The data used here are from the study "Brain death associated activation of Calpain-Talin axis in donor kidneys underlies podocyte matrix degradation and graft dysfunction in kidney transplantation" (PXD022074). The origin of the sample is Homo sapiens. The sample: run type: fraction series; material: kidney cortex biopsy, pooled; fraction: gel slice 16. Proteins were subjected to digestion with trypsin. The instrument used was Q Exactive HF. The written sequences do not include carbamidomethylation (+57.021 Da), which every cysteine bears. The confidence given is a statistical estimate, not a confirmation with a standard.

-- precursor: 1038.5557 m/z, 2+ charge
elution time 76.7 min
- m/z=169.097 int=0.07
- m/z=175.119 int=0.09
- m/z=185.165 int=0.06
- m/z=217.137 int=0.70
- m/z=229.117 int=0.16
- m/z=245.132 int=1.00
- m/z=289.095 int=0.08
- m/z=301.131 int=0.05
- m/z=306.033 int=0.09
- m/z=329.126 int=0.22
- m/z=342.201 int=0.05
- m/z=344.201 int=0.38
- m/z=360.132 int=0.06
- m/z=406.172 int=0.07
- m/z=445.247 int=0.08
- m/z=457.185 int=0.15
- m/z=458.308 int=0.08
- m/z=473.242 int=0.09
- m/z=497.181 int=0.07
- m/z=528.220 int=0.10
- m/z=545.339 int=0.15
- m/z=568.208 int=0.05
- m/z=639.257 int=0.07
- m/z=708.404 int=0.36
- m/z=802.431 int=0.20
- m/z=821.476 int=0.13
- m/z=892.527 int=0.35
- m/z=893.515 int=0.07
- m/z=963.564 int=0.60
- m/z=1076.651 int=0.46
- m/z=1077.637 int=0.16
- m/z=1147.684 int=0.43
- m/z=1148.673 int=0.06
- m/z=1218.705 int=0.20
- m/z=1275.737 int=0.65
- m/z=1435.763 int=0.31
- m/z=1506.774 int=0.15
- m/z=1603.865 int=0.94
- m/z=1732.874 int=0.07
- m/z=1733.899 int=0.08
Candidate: MLVEPACGAALAAIYSGLLR
Match confidence: 99%
Mods: only the fixed ones | Formula: C92H154N24O26S2 | Error: +2.9 ppm | Explained intensity: 89% | Bonds covered: 15 of 19 | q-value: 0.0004 | Species: Homo sapiens | Order not shown by the fragments: M1-L2, P5-A6, G17-L19
Annotated peaks: internal PA at 169.10; y1 at 175.12; a2 at 217.14; internal VE at 229.12; b2 at 245.13; internal ACG at 289.10; internal PAC at 329.13; internal LVE at 342.20; b3 at 344.20; internal ACGA at 360.13; a4 at 445.25; internal PACGA at 457.19; y4 at 458.31; b4 at 473.24; internal PACGAA at 528.22; y5 at 545.34; y6 at 708.40; y16 2+ at 802.43; y7 at 821.48; y8 at 892.53; y9 at 963.56; y10 at 1076.65; y11 at 1147.68; y12 at 1218.71; y13 at 1275.74; y14 at 1435.76; y16 at 1603.87; y17 at 1732.87